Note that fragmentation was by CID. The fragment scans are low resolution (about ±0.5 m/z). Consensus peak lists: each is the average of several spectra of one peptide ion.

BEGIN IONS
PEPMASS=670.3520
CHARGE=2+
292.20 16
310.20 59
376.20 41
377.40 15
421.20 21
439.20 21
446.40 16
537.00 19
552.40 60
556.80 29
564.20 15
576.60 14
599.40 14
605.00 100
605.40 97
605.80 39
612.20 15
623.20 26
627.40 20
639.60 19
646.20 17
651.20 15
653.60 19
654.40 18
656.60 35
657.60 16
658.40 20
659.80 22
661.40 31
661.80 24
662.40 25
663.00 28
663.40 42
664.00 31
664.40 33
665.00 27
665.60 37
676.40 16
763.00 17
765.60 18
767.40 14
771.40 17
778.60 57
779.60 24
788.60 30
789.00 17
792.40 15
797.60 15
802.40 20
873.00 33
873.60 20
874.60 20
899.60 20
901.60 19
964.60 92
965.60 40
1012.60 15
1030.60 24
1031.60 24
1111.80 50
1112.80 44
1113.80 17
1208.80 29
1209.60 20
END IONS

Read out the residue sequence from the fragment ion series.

The precursor appears at m/z 670.3520 with charge 2+; its neutral mass is 1338.689 Da.

y series, read from the C-terminus, beginning at water plus a proton (19.018):
y2 310.20: +291.18 = tentatively K/Q + Y, order unknown
y3 439.20: +129.00 = E
y4 552.40: +113.20 = L/I
y5 665.60: +113.20 = L/I
y6 778.60: +113.00 = L/I
y ion 964.60: +186.00 = tentatively W, or A + D, or E + G, or S + V, order unknown
y ion 1111.80: +147.20 = F
y ion 1208.80: +97.00 = P
Interval from the last y ion to the full peptide (MH+): 130.90 = M

b ladder from the N-terminus, baseline proton = 1.007:
b ion 376.20: +375.19 = residues not identified by this step
b ion 788.60: +412.40 = residues not identified by this step
b ion 901.60: +113.00 = L/I
b ion 1030.60: +129.00 = E
From the final b ion to the whole peptide (MH+ minus water): 291.09 = tentatively K/Q + Y, order unknown

Reading, N- to C-terminus: MPF[gap 186.00]LLLE[gap 291.18] (unresolved stretches are given as masses). L stands for leucine or isoleucine, which have the same mass.

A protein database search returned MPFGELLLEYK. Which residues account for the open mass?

GE weighs 186.064, for the gap of 186.00.
YK weighs 291.158, for the gap of 291.18.
Calculated mass 1338.689 Da; observed 1338.689 Da.

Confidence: 0.99
Annotation:
m/z 292.20: y_2-H2O
m/z 310.20: y_2
m/z 376.20: b_3
m/z 377.40: b_3 13C
m/z 439.20: y_3
m/z 552.40: y_4
m/z 605.00: y_10²⁺
m/z 661.40: parent-H2O²⁺
m/z 665.60: y_5
m/z 778.60: y_6
m/z 779.60: y_6 13C
m/z 788.60: b_7
m/z 901.60: b_8
m/z 964.60: y_8
m/z 965.60: y_8 13C
m/z 1012.60: b_9-H2O
m/z 1030.60: b_9
m/z 1111.80: y_9
m/z 1112.80: y_9 13C
m/z 1208.80: y_10